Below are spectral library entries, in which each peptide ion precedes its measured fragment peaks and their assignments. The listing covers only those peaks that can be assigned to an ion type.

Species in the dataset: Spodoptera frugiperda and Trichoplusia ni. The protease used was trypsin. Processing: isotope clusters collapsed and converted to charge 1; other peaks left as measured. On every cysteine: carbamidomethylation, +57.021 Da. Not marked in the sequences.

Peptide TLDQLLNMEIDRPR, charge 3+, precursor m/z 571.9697
175.119 13 y1
187.144 100 a2
197.129 6 b2-18
199.180 5 internal LL-28
201.123 5 internal LD-28
214.155 3 internal QL-28
214.640 4 y3^2
215.139 21 b2
227.175 3 internal LL
228.135 4 internal LN
229.118 5 internal LD
242.150 4 internal QL
244.093 26 internal DQ
272.172 16 y2
312.156 3 b3-18
330.165 4 b3
357.176 14 internal LDQ
411.246 4 y3-17
428.273 20 y3
526.274 4 y4-17
639.355 4 y5-17
768.398 5 y6-17
899.437 4 y7-17
916.468 8 y7
1013.480 10 y8-17
1030.506 14 y8
1126.571 5 y9-17
1143.590 22 y9
1256.678 18 y10
1367.712 14 y11-17
1384.736 25 y11
1482.743 6 y12-17
1499.763 50 y12
1612.843 3 y13
Conf.: very strong, 99%

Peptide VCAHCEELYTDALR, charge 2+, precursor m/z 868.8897
110.072 64 imm H
133.043 49 imm C(cam)
136.076 9 imm Y
175.119 35 y1
181.109 18 internal AH-28
209.103 25 internal AH
260.106 19 b2
298.097 14 internal HC
331.146 11 b3
359.240 56 y3
369.134 16 internal CAH
440.207 26 a4
468.199 19 b4
575.314 14 y5
628.232 9 b5
738.378 17 y6
757.271 6 b6
851.467 25 y7
886.317 11 b7
980.506 25 y8
999.399 10 b8
1109.548 44 y9
1269.578 100 y10
1406.637 85 y11
1477.674 20 y12
1637.703 24 y13
Conf.: very strong, 99%

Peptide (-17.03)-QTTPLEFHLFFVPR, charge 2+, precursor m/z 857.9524
110.072 34 imm H
120.081 58 imm F
175.119 32 y1
183.149 52 internal PL-28
211.144 32 internal PL
213.087 11 b2
233.165 12 internal LF-28
251.150 11 internal HL
255.145 25 y2-17
261.160 23 internal LF
272.172 78 y2
340.186 59 internal PLE
371.238 24 y3
383.193 14 a4
393.176 13 b4-18
398.216 11 internal FHL
411.187 29 b4
414.178 8 internal EFH
496.275 12 a5
518.309 22 y4
524.271 19 b5
545.285 7 internal FHLF
596.323 8 y9^2
653.313 7 b6
665.378 73 y5
778.461 68 y6
915.522 100 y7
937.436 15 b8
1062.589 74 y8
1191.632 55 y9
1304.720 14 y10
1401.773 24 y11
Conf.: very strong, 99%